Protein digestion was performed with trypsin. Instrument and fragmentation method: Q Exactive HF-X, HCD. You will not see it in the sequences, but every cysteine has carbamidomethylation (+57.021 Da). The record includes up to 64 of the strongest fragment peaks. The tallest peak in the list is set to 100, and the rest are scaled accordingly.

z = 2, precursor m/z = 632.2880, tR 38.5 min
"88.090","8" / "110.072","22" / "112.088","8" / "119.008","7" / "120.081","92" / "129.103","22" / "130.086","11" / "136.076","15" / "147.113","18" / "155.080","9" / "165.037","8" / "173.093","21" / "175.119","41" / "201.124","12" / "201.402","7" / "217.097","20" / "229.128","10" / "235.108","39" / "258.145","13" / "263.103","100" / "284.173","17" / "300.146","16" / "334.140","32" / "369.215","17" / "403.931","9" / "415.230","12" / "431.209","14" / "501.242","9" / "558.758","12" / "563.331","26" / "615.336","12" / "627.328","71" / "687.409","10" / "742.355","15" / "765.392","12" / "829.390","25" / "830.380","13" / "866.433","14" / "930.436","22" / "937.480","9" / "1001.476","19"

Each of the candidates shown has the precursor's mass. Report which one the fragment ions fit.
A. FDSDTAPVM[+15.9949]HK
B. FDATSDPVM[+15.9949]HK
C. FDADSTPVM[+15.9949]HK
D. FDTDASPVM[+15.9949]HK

(B)

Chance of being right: 99%
Fragment annotation: 263.103 [b2], 120.081 [imm. F], 627.328 [y5], 235.108 [a2], 334.140 [b3], 563.331 [y5-CH4SO], 829.390 [y7], 129.103 [y1-H2O], 930.436 [y8], 110.072 [imm. H], 173.093 [internal AT], 1001.476 [y9], 147.113 [y1], 284.173 [y2], 742.355 [y6], 431.209 [y3], 866.433 [y8-CH4SO], 765.392 [y7-CH4SO], 558.758 [y10(2+)], 130.086 [y1-NH3], 501.242 [y9(2+)], 937.480 [y9-CH4SO], 155.080 [internal AT-H2O]